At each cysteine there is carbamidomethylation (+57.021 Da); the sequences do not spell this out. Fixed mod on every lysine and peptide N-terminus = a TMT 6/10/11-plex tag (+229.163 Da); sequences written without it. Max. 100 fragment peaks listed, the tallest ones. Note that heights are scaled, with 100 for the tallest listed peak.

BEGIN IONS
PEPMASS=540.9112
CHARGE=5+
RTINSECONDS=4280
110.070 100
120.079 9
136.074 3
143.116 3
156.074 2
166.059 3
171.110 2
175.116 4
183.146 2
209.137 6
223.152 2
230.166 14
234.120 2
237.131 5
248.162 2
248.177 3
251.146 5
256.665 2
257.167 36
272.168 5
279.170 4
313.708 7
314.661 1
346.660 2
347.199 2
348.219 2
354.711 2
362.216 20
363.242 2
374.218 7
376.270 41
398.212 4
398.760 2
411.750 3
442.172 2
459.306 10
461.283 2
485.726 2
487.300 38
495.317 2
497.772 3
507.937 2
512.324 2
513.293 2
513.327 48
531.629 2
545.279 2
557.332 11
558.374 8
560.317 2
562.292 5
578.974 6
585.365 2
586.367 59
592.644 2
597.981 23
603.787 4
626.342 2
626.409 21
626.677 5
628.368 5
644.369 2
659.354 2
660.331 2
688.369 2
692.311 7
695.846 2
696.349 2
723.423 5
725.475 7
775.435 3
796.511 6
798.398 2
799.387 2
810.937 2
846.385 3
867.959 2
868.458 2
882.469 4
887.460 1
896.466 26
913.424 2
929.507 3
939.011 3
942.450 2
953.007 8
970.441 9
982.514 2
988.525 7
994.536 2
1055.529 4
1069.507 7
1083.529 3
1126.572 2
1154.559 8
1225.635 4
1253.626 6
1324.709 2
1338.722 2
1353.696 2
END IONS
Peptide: SGLVHVGDELREVNGIAVLHK
Confidence in the match: 99%
Could also be: none
Calculated monoisotopic mass: 2699.5488 Da
Precursor mass error: -10.8 ppm
Neutral mass: 2699.520 Da
Stretches of unproven order: S1-G2, G7-D8, L10-E12
Marked peaks:
110.07	imm H
143.12	int(GL-CO)
171.11	int(GL)
209.14	int(VH-CO)
223.15	int(LH-CO)
230.17	cleaved tag
237.13	int(VH)
251.15	int(LH)
257.17	y2²⁺
313.71	y3²⁺
362.22	b5²⁺
363.24	y4²⁺
374.22	b2
376.27	y1
398.76	y5²⁺
411.75	b6²⁺
459.31	a3
487.30	b3
495.32	y2-H2O
497.77	b8²⁺
507.94	b12³⁺
513.33	y2
558.37	a4
562.29	b9²⁺
578.97	b14³⁺
586.37	b4
597.98	b15³⁺
626.41	y3
659.35	b17³⁺
688.37	b11-NH3²⁺
723.42	b5
725.48	y4
796.51	y5
810.94	b13²⁺
867.96	b14²⁺
868.46	b14²⁺ M+1
887.46	b15-H2O²⁺
896.47	b15²⁺
953.01	b16²⁺
988.53	b17²⁺
994.54	b8

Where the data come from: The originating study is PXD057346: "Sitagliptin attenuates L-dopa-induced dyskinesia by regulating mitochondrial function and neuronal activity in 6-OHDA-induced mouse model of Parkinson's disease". Taxonomy: Mus musculus. Sample details: run type: fraction series; material: striatum; mixed conditions: vehicle + L-dopa and sitagliptin + L-dopa; fraction: fraction 09. The peptides come from proteins digested with trypsin. Note that the data were acquired on Orbitrap Exploris 240 with HCD fragmentation.